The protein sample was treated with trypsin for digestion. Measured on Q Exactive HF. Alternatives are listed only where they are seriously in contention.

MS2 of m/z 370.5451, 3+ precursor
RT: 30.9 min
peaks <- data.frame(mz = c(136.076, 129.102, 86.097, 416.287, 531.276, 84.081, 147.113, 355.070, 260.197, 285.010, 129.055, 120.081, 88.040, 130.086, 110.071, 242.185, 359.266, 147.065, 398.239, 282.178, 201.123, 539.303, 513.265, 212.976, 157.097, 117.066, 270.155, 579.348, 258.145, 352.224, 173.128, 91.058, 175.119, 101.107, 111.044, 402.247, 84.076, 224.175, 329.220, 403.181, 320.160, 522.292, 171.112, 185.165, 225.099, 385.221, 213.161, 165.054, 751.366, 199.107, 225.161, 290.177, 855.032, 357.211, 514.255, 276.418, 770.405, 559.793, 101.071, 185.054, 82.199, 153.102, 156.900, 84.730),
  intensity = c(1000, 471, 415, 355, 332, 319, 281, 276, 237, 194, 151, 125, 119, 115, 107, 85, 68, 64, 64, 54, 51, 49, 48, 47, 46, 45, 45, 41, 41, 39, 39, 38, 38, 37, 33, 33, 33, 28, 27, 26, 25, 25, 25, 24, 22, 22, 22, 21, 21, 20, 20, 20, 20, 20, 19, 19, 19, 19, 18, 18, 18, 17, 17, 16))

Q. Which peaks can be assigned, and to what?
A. 136.076 = imm(Y), 129.102 = y1-H2O, 86.097 = imm(L/I), 416.287 = y4, 531.276 = b5, 84.081 = imm(K-NH3), 147.113 = y1, 260.197 = y2, 88.040 = imm(D), 130.086 = y1-NH3, 242.185 = b2, 359.266 = y3, 398.239 = b4-H2O, 201.123 = int LS, 513.265 = b5-H2O, 157.097 = int GV, 579.348 = y5, 173.128 = int LS-CO, 101.107 = a1, 224.175 = b2-H2O, 329.220 = b3, 403.181 = int LSSD, 320.160 = int YGV, 185.165 = int VL-CO, 213.161 = int VL, 751.366 = b7, 225.161 = b2-NH3, 290.177 = y5(2+), 514.255 = b5-NH3

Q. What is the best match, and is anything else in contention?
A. KLSSDYGVLK 99%

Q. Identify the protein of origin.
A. Peroxiredoxin-2 (PRDX2, Q9BGI3), residues 111 to 120.